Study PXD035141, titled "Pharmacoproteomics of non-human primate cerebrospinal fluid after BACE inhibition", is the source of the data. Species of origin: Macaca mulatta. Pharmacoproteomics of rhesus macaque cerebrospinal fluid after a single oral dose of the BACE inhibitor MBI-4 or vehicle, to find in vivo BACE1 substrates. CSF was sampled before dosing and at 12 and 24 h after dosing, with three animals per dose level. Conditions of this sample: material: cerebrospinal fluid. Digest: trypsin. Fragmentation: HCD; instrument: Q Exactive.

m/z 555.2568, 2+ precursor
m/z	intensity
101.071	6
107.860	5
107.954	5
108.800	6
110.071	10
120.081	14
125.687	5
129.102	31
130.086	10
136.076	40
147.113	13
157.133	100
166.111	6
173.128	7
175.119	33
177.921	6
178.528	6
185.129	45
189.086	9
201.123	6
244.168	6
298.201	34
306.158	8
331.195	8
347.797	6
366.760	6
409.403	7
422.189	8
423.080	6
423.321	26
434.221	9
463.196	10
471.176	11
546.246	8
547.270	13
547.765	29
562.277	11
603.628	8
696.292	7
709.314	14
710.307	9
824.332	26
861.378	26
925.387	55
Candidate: ALTDM(ox)QQMR
Posterior probability: 99%
Modifications: oxidation on M5
Formula: C43H76N14O16S2
Precursor mass error: -1.3 ppm
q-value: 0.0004
Measured neutral mass: 1108.499 Da
Order not fixed by the main ion series: A1-L2
Peak identities: [(101.07, "immonium Q"), (157.13, "a2"), (175.12, "y1"), (185.13, "b2"), (306.16, "y2"), (434.22, "y3"), (463.20, "y7^2"), (546.25, "parent-18^2"), (562.28, "y4"), (709.31, "y5"), (824.33, "y6"), (925.39, "y7")]